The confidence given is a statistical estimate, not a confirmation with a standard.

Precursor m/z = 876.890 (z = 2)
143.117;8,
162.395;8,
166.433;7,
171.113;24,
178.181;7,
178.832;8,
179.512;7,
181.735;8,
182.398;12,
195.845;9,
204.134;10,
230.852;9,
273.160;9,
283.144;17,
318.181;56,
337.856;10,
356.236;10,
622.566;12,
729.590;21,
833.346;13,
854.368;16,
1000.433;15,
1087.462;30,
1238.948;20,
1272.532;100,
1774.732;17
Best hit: VAFYGQSFFEEEDGK, 90%
Modifications: none
Formula: C81H109N17O27
Calculated monoisotopic mass: 1751.7679 Da
Explained intensity: 52%
Bonds covered: 6 of 14
From protein: Dedicator of cytokinesis protein 11 (Dock11, A2AF47)
Position in protein: 1766-1780
Order not shown by the fragments: V1-A2, G5-Q6, F8-D13, G14-K15
Peak assignments: 143.12 (a2) | 171.11 (b2) | 204.13 (y2) | 318.18 (b3) | 1000.43 (y8) | 1087.46 (y9) | 1272.53 (y11)

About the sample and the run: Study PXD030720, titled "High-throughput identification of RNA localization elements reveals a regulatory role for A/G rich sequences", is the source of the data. Organism of origin: Mus musculus. Sample conditions: material: RNA pull-down eluate from differentiated neuronal cell lysate; extract: desthiobiotinylated RNA affinity purification. The digesting enzyme was trypsin. Instrument: Q Exactive HF. The peak lists were processed by MaxQuant, which moves fragments of known charge to their 1+ m/z.